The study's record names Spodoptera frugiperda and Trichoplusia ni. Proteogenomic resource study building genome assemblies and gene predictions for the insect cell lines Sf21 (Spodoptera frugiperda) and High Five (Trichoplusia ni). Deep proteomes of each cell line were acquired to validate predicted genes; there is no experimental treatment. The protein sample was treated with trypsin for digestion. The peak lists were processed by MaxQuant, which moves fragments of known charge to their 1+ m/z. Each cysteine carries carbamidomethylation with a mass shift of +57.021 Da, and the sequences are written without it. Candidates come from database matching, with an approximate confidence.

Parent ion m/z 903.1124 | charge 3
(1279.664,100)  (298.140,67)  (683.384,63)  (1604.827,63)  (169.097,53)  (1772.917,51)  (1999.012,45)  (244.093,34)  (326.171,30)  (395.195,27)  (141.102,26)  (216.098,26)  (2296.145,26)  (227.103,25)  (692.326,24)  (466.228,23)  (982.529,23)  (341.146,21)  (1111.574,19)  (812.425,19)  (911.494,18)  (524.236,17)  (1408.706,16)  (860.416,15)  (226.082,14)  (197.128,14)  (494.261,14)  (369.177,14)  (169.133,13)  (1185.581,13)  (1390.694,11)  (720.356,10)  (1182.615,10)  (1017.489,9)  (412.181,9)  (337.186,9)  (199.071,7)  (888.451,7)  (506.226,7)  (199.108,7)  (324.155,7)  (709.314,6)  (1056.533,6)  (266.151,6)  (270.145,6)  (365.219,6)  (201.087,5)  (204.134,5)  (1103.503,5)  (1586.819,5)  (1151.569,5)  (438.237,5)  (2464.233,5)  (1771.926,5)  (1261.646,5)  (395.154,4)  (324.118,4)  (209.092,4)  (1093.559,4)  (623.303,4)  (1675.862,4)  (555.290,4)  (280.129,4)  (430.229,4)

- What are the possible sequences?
  NEPAPAEPEPAPVEPAEAVEPRPEGK (prob. 99%)

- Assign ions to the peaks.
  y12 = 1279.664, int(EPA) = 298.140, y6 = 683.384, y15 = 1604.827, int(PA) = 169.097, y17 = 1772.917, y19 = 1999.012, b2 = 244.093, int(PVE) = 326.171, int(EPAP) = 395.195, int(PA-CO) = 141.102, a2 = 216.098, y22 = 2296.145, int(EP) = 227.103, int(PAPAE) = 466.228, y9 = 982.529, b3 = 341.146, y10 = 1111.574, y7 = 812.425, y8 = 911.494, int(PAEPE) = 524.236, y13 = 1408.706, b2-H2O = 226.082, int(PV) = 197.128, int(PAPVE) = 494.261, int(APAE) = 369.177, int(PV-CO) = 169.133, y13-H2O = 1390.694, y11 = 1182.615, b4 = 412.181, int(PAPA) = 337.186, int(EP-CO) = 199.108, int(PEP) = 324.155, b7 = 709.314, int(PAP) = 266.151, int(PAPV) = 365.219, int(AE) = 201.087, y2 = 204.134, b11 = 1103.503, y15-H2O = 1586.819, y24 = 2464.233, y12-H2O = 1261.646, b4-NH3 = 395.154, b3-NH3 = 324.118, int(EP-H2O) = 209.092, y10-H2O = 1093.559, int(PVEPAE) = 623.303, y16 = 1675.862, int(EPA-H2O) = 280.129, y4 = 430.229

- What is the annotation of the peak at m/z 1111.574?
  The m/z 1111.574 peak is y10, meaning the last 10 residues (EAVEPRPEGK), charge 1+.

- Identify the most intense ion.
  m/z 1279.664 is due to y12, that is, the last 12 residues (PAEAVEPRPEGK), charge 1+.